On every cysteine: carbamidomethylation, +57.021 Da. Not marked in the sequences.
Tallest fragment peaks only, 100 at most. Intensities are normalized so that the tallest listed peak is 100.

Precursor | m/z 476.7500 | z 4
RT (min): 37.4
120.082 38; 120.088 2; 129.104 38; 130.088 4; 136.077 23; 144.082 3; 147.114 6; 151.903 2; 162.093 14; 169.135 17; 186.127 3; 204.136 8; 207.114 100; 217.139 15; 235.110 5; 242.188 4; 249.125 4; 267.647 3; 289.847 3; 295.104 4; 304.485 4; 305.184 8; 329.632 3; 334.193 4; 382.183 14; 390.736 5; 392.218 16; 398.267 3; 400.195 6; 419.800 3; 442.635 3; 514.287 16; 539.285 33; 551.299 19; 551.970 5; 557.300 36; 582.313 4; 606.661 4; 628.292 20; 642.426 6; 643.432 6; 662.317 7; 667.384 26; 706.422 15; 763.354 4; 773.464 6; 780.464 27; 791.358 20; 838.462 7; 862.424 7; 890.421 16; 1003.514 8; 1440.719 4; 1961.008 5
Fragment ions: {"120.082": "F immonium", "129.104": "y1-H2O", "130.088": "y1-NH3", "136.077": "Y immonium", "147.114": "y1", "186.127": "y2-H2O", "204.136": "y2", "207.114": "a2", "235.110": "b2", "242.188": "int LK", "305.184": "y3", "334.193": "y6^2", "382.183": "int ENR-H2O", "390.736": "y7^2", "392.218": "y4", "400.195": "int ENR", "514.287": "y13^3", "539.285": "y5", "557.300": "y14^3", "667.384": "y6", "780.464": "y7"}
ID: SFENRPMYVLKFSTGK 99%
Modified residues: none
Formula: C87H134N22O24S
Calculated mass: 1902.9662 Da
Explained intensity: 63%
Order not shown by the fragments: S1-F2, N4-V9

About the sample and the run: Sample origin: Homo sapiens. Ion dissociation was performed by HCD.